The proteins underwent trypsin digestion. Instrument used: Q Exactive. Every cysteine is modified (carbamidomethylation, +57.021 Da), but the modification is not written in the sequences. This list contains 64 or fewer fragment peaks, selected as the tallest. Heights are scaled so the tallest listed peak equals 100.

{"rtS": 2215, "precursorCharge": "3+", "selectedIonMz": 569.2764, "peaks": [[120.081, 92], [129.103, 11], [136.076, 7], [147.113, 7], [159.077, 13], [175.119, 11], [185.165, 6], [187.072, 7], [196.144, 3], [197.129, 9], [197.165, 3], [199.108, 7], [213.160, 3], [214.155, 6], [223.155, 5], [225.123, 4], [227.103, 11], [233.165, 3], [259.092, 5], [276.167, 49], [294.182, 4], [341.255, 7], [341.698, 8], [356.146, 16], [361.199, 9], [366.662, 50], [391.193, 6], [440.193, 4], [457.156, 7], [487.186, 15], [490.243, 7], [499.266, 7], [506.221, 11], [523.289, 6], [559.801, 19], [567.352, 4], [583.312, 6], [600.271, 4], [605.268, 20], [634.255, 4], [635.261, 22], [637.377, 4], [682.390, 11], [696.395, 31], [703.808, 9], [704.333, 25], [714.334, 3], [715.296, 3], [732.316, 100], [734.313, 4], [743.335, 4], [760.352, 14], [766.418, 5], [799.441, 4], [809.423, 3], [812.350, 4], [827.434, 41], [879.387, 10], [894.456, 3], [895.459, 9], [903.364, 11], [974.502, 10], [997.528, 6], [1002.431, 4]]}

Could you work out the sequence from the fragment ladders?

The precursor ion (m/z 569.2764, charge 3+) has a neutral mass of 1704.807 Da.

We read the y series from the C-terminus, starting from water plus a proton (19.018):
y1 175.119: +156.101 = R
y2 276.167: +101.048 = T
y3 391.193: +115.026 = D
y4 506.221: +115.028 = D
y5 635.261: +129.040 = E
y6 732.316: +97.055 = P
y7 879.387: +147.071 = F
What remains between the final y ion and the whole peptide (MH+)? 826.43 = an open gap

b series from the N-terminal end, starting value H+ (1.007):
b? 341.255: +340.248 = an open gap
b? 567.352: +226.097 = a gap consistent with E + P
b? 696.395: +129.043 = E
b? 827.434: +131.039 = M
b? 974.502: +147.068 = F

The steps fix [gap 340.248][gap 226.097]EMFPEDDTR, where a mass stands for residues that they leave open.

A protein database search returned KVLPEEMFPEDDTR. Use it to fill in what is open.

KVL accounts for the 340.248 gap (calc. 340.247).
PE accounts for the 226.097 gap (calc. 226.095).
Total: 1704.803 Da calculated, 1704.807 Da from the precursor.

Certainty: confident
What each peak is: 175.119 -> y1, 276.167 -> y2, 391.193 -> y3, 506.221 -> y4, 635.261 -> y5, 732.316 -> y6, 366.662 -> y6++, 879.387 -> y7, 440.193 -> y7++, 341.255 -> b3, 567.352 -> b5, 696.395 -> b6, 827.434 -> b7, 974.502 -> b8, 715.296 -> y6-NH3, 809.423 -> b7-H2O, 799.441 -> a7, 185.165 -> int. VL-CO, 199.108 -> int. PE-CO, 213.160 -> int. VL, 227.103 -> int. PE, 259.092 -> int. EE, 356.146 -> int. PEE, 457.156 -> int. PEDD, 487.186 -> int. PEEM, 634.255 -> int. PEEMF, 120.081 -> imm. F